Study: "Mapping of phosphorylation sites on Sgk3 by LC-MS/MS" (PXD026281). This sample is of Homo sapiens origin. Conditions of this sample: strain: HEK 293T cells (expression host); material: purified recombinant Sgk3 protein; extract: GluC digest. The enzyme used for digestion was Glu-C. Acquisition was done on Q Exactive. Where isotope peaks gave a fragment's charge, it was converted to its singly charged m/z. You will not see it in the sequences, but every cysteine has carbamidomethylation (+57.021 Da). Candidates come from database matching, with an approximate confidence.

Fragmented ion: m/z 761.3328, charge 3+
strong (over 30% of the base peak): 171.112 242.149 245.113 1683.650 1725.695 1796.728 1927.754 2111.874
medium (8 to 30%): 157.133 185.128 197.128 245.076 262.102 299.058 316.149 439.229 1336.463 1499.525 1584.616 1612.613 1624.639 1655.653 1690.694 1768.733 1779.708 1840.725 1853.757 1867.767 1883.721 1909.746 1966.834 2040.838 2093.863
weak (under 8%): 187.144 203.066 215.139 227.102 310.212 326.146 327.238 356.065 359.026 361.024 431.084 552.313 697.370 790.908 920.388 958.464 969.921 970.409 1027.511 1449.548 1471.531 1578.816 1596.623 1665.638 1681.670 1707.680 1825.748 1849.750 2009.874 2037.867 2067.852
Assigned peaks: y2 245.113; y3 316.149; y14 1624.639; y15 1725.695; y16 1840.725; y17 1927.754; y18 2040.838; y19 2111.874; b2 171.112; b3 242.149; b16 1690.694; b17 1853.757; b18 1966.834; b19 2037.867; y2-H2O 227.102; y15-H2O 1707.680; y17-H2O 1909.746; y19-H2O 2093.863; a17 1825.748; a19 2009.874; int(IA-CO) 157.133; int(IA) 185.128; int(SD) 203.066
Putative peptide: GIAISDTTTTFCGTPEYLAPE with a calcium ion in place of two protons (+37.947 Da) (unlocalised)
Assignment confidence: good
Alternative assignments: none close
Organism: Homo sapiens
Neutral mass: 2280.977 Da